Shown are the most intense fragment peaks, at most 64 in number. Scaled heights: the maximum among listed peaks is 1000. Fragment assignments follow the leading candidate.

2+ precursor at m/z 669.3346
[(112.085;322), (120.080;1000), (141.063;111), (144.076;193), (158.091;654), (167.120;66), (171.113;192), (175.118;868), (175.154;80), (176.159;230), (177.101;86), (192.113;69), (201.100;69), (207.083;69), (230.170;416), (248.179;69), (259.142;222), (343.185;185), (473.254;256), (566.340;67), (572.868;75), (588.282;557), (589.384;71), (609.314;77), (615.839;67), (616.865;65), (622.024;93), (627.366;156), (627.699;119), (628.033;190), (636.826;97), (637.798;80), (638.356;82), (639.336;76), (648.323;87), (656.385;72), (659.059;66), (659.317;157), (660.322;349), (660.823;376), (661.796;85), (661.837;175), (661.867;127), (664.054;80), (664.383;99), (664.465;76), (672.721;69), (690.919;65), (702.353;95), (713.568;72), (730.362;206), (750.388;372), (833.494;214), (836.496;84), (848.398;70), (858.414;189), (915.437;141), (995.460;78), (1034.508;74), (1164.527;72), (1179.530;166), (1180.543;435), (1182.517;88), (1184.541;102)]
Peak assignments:
- 112.085: imm. R-NH3
- 120.080: imm. F
- 158.091: y1-NH3
- 175.118: y1
- 230.170: whole tag
- 259.142: y2-NH3
- 473.254: b2
- 588.282: b3
- 659.317: b4
- 660.322: prec-H2O++
- 660.823: prec-NH3++
- 730.362: b5
- 750.388: y7
- 848.398: y8-NH3
- 858.414: b6
- 915.437: b7
Rank 1: [+229.1629]-NEDAAQGFTR - 99%
Modified residues: a TMT 6/10/11-plex tag on the N-terminus
Chemical formula: C53[13C]4H89N16[15N]O20
Calculated mass: 1336.6574 Da
Precursor error: -2.1 ppm
Share of listed intensity explained: 54%
Backbone bonds with an ion: 7 of 9
Precursor neutral mass: 1336.655 Da
Residues the ladder does not order: N1-E2, F8-T9

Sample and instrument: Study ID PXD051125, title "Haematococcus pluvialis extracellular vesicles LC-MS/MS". The study profiles the proteins of extracellular vesicles isolated from the culture medium of the microalga Haematococcus pluvialis at three growth stages (green vegetative motile, green nonmotile, red nonmotile cyst), grown under high light and sodium acetate stress. Two biological replicates per stage were TMT-labelled, pooled, and fractionated by HPLC before LC-MS/MS. Recorded for this sample: organism: Haematococcus pluvialis; material: extracellular vesicles from culture medium; treatment: high light (350 µmol/m2/s) and sodium acetate (45 mM) stress; extract: exosome protein extraction kit, tryptic peptides; method: TMT labelling, HPLC fractionation, LC-MS/MS. Proteins were proteolysed with trypsin.